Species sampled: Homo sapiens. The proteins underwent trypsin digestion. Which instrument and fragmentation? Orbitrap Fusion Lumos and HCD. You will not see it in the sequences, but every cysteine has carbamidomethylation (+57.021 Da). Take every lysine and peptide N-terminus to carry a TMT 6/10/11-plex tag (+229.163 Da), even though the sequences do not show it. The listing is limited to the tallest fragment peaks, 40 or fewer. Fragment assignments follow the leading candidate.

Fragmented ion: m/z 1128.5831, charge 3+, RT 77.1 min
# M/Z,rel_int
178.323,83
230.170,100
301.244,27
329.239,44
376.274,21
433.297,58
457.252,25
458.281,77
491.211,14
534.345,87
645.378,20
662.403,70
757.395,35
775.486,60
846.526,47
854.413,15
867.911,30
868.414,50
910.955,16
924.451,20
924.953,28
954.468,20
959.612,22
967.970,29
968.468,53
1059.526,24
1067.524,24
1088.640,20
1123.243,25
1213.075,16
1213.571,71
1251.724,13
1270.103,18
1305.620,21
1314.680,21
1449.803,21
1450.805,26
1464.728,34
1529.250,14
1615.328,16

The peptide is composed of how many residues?
25 residues.

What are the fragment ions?
376.27 (y_1 +K), 433.30 (y_2 +G), 534.35 (y_3 +T), 662.40 (y_4 +Q), 775.49 (y_5 +L), 846.53 (y_6 +A), 959.61 (y_7 +L), 1088.64 (y_8 +E), 1251.72 (y_9 +Y), 1449.80 (y_11 +PT), 329.24 (b_1 +V), 458.28 (b_2 +E), 757.40 (b_5 +PSD), 457.25 (b_6^2 +R), 867.91 (b_12^2), 924.45 (b_13^2 +L), 967.97 (b_14^2 +S), 1213.08 (b_18^2), 645.38 (y_4-17), 1059.53 (b_7-17), 301.24 (a_1), 491.21 (internal-PTYE), 230.17 (cleaved tag), 868.41 (b_12^2 M+1), 924.95 (b_13^2 M+1), 968.47 (b_14^2 M+1), 1450.81 (y_11 M+1)

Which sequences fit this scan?
VEPSDRYPQCLCLSPTYELALQTGK, probability 99%

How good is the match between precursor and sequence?
Calculation gives m/z 1128.5842, hence an error of -1.0 ppm.